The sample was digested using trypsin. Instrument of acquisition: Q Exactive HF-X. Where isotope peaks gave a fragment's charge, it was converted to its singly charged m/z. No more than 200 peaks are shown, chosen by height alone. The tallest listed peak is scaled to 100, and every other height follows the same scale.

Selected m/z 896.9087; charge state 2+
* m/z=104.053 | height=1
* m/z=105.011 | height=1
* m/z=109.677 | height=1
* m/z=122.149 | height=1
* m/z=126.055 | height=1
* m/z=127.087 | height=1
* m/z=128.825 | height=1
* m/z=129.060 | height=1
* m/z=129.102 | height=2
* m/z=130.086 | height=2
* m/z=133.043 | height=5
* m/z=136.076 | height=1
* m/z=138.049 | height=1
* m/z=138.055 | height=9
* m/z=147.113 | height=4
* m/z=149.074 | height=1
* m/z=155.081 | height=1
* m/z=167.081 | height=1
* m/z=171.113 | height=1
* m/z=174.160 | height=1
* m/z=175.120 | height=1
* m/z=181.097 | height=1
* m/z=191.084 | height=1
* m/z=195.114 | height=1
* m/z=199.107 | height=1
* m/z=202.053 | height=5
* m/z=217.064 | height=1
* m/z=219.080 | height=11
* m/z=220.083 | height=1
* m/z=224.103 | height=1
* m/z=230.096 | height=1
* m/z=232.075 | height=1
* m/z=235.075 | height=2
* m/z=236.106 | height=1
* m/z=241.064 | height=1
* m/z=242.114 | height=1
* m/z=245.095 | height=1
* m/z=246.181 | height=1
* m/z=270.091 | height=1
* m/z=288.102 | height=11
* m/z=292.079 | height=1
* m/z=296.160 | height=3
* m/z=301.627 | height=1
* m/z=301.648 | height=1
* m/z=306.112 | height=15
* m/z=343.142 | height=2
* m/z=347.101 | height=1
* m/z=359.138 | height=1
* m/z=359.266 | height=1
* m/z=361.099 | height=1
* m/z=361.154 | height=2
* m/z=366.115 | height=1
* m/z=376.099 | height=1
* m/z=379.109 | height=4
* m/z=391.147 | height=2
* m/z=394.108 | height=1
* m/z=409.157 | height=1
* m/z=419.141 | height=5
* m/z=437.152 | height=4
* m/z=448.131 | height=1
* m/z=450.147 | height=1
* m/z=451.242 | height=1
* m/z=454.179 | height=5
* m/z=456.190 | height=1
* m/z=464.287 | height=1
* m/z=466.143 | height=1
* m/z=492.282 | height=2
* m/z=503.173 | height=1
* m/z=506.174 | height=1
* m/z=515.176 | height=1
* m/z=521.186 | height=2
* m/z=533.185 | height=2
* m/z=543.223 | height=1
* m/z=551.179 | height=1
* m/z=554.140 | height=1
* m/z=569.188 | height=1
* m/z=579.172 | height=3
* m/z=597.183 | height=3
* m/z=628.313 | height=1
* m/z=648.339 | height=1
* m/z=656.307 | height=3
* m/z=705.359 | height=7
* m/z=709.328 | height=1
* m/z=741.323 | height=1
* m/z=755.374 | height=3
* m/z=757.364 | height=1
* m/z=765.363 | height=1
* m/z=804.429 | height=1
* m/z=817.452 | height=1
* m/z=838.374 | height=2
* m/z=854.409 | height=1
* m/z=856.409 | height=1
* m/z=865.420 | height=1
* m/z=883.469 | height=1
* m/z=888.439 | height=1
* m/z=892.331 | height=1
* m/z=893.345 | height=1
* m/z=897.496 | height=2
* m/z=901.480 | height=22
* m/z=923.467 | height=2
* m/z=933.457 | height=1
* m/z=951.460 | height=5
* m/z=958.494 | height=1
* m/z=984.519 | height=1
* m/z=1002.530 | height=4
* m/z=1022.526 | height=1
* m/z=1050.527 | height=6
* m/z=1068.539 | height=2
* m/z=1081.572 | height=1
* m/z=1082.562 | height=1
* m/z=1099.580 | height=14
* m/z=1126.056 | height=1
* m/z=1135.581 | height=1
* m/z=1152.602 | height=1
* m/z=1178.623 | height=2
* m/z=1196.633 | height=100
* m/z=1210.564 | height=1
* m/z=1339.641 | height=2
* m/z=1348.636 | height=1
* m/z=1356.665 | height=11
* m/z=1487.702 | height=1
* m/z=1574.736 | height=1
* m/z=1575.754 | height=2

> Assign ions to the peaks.
| m/z | ion |
|---|---|
| 147.113 | y(1) +K |
| 246.181 | y(2) +V |
| 359.266 | y(3) +L |
| 648.339 | y(5) +C[Carbamidomethyl]E |
| 705.359 | y(6) +G |
| 804.429 | y(7) +V |
| 901.480 | y(8) +P |
| 451.242 | y(8)++ |
| 1002.530 | y(9) +T |
| 1099.580 | y(10) +P |
| 1196.633 | y(11) +P |
| 1356.665 | y(12) +C[Carbamidomethyl] |
| 1487.702 | y(13) +M |
| 1574.736 | y(14) +S |
| 219.080 | b(2) +AM[Oxidation] |
| 306.112 | b(3) +S |
| 437.152 | b(4) +M |
| 597.183 | b(5) +C[Carbamidomethyl] |
| 892.331 | b(8) +PPT |
| 129.102 | y(1)-H2O |
| 130.086 | y(1)-NH3 |
| 883.469 | y(8)-H2O |
| 984.519 | y(9)-H2O |
| 1081.572 | y(10)-H2O |
| 1178.623 | y(11)-H2O |
| 1339.641 | y(12)-NH3 |
| 155.081 | b(2)-CH4SO |
| 242.114 | b(3)-CH4SO |
| 288.102 | b(3)-H2O |
| 419.141 | b(4)-H2O |
| 533.185 | b(5)-CH4SO |
| 579.172 | b(5)-H2O |
| 191.084 | a(2) |
| 409.157 | a(4) |
| 569.188 | a(5) |
| 171.113 | internal-PT-CO |
| 181.097 | internal-PT-H2O |
| 195.114 | internal-PP |
| 199.107 | internal-PT |
| 217.064 | internal-M[Oxidation]S-H2O |
| 235.075 | internal-M[Oxidation]S |
| 292.079 | internal-MC[Carbamidomethyl] |
| 296.160 | internal-PPT |
| 347.101 | internal-GC[Carbamidomethyl]E |
| 361.099 | internal-SMC[Carbamidomethyl]-H2O |
| 366.115 | internal-M[Oxidation]SM |
| 379.109 | internal-SMC[Carbamidomethyl] |
| 456.190 | internal-C[Carbamidomethyl]PPT |
| 492.282 | internal-PPTPV |
| 543.223 | internal-PVGC[Carbamidomethyl]E |
| 656.307 | internal-PVGC[Carbamidomethyl]EL |
| 104.053 | immonium M |
| 133.043 | immonium C(cam) |
| 220.083 | b(2) isotope |

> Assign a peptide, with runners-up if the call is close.
1. AM[Oxidation]SMC[Carbamidomethyl]PPTPVGC[Carbamidomethyl]ELVK (confidence 0.99)

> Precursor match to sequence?
Calculation gives m/z 896.9087, hence an error of 0.0 ppm.

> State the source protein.
Insulin-like growth factor-binding protein 5 (igfbp5, Q90WV8), residues 35 to 50; the same sequence is also encoded elsewhere (other genes: 1).